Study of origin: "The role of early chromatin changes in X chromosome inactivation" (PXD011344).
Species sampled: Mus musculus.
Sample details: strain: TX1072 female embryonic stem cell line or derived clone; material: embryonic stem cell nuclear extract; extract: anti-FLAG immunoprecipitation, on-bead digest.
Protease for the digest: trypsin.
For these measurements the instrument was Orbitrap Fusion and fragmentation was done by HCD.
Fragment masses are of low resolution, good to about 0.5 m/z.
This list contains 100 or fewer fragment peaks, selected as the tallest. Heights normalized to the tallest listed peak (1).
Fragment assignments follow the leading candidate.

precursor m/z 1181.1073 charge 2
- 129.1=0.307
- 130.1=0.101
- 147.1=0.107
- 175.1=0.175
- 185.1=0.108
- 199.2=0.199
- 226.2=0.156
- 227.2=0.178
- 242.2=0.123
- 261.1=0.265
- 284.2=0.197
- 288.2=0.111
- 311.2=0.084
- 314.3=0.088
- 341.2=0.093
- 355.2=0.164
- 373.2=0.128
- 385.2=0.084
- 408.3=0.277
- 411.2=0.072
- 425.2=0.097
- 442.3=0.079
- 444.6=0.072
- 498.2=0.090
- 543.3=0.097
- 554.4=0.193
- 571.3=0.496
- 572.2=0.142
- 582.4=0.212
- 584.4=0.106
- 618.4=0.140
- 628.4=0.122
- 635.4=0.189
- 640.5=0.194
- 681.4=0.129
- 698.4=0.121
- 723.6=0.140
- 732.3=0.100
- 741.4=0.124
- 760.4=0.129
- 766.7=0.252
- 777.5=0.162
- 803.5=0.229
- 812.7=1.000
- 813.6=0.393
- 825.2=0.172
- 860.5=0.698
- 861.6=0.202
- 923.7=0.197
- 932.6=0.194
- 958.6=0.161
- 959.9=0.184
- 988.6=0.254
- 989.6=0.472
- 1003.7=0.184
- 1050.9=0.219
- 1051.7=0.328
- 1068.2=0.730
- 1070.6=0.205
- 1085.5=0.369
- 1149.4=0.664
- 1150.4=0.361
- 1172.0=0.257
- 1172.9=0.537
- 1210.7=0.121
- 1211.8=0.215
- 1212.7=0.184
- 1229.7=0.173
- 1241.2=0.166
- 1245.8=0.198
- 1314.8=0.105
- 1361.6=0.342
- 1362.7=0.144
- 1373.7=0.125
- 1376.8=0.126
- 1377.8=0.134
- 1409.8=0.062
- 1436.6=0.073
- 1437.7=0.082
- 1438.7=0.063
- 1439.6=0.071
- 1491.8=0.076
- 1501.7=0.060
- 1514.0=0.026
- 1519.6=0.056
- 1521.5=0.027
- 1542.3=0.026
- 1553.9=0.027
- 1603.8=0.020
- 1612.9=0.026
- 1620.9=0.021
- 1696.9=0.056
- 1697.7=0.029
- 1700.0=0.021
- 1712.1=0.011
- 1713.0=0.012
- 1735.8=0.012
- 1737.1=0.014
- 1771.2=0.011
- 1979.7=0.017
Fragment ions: 129.1 [y1-H2O], 147.1 [y1], 199.2 [a2], 227.2 [b2], 261.1 [y2], 284.2 [b3], 408.3 [y3], 498.2 [b5], 618.4 [y5-NH3], 635.4 [y5], 741.4 [b7], 803.5 [y7], 860.5 [y8], 861.6 [y8 iso1], 923.7 [y16-H2O 2+], 932.6 [y16 2+], 988.6 [y9], 1068.2 [y19 2+], 1172.0 [parent-H2O 2+], 1229.7 [y11], 1373.7 [b12], 1376.8 [y12], 1377.8 [y12 iso1], 1491.8 [y13], 1501.7 [b13], 1603.8 [y14-NH3], 1620.9 [y14]
Best hit: IIGVDENEDFQLKGPANIFNK
Estimated probability: 95%
Molecular formula: C106H165N27O34; Precursor error: -0.5 ppm; Share of listed intensity explained: 32%; Cleavages seen: 14 of 20; Stretches of unproven order: V4-D5, E6-N7, Q11-L12, P15-A16, N17-I18